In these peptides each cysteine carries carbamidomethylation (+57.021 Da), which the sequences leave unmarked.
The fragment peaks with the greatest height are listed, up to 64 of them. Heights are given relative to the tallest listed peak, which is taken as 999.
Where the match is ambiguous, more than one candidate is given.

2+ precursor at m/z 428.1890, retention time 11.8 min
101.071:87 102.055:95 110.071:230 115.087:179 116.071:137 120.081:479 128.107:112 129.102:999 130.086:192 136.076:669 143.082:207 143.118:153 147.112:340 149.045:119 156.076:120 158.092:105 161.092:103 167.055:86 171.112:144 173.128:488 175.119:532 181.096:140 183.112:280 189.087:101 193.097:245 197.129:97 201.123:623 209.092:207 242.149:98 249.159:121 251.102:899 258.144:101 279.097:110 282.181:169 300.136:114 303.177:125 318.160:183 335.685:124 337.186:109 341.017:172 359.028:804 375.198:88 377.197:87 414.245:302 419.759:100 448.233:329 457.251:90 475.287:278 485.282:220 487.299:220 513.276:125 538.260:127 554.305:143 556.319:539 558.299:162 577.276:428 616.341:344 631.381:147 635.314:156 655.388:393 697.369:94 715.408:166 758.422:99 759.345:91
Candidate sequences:
1. DYEAMAR (fairly confident)
Modified residues: none
Matched intensity: 22%
Bonds covered: 4 of 6
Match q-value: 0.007
Residues the ladder does not order: D1-Y2, M5-A6
Annotated peaks:
ion	m/z
imm E	102.055
imm Y	136.076
y1-NH3	158.092
y1	175.119
a2	251.102
b2	279.097
y3	377.197
y4	448.233
y5	577.276
Looks chimeric with: VTVAAPAAR (2+), giving b2 201.123, y4 414.245, y5 485.282, y6 556.319, y7 655.388

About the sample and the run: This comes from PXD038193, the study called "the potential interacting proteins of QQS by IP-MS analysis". The analysed material came from Arabidopsis thaliana. Recorded for this sample: material: anthers; time: flower stage 12-15; genotype: QQS overexpression (35S:QQS-GFP); extract: anti-GFP immunoprecipitation. Digestion protease: trypsin. The measurements used LTQ as the mass spectrometer and HCD for fragmentation.